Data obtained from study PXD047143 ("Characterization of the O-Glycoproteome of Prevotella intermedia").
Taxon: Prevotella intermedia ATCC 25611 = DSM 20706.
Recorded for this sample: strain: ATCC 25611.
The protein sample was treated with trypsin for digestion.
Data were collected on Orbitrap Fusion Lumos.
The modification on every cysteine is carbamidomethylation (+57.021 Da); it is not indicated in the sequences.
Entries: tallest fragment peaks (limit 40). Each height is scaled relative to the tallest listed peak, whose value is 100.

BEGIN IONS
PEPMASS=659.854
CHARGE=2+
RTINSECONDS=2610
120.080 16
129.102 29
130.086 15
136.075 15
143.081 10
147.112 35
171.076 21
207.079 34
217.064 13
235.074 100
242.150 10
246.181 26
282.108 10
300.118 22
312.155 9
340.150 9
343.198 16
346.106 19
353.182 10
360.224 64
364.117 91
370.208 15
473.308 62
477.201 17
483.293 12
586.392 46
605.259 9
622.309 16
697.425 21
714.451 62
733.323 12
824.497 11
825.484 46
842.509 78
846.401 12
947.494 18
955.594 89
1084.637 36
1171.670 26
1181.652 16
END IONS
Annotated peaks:
147.112  y1+ +K
246.181  y2+ +V
360.224  y3+ +N
473.308  y4+ +L
586.392  y5+ +L
714.451  y6+ +Q
842.509  y7+ +Q
955.594  y8+ +L
1084.637  y9+ +E
1171.670  y10+ +S
235.074  b2+ +M[+15.9949]S
364.117  b3+ +E
477.201  b4+ +L
605.259  b5+ +Q
733.323  b6+ +Q
846.401  b7+ +L
129.102  y1-H2O+
130.086  y1-NH3+
343.198  y3-NH3+
697.425  y6-NH3+
825.484  y7-NH3+
171.076  b2-CH4SO+
217.064  b2-H2O+
300.118  b3-CH4SO+
346.106  b3-H2O+
207.079  a2+
242.150  int(LQ)
370.208  int(LQQ)
483.293  int(LQQL)
Rank 1: M[+15.9949]SELQQLLNVK (confident)
Modifications: oxidation on M1
Chemical formula: C56H99N15O19S
Calculated mass: 1317.6962 Da
Share of listed intensity explained: 88%
Cleavages seen: 10 of 10
Precursor neutral mass: 1317.693 Da
Residues whose order the peaks leave open: none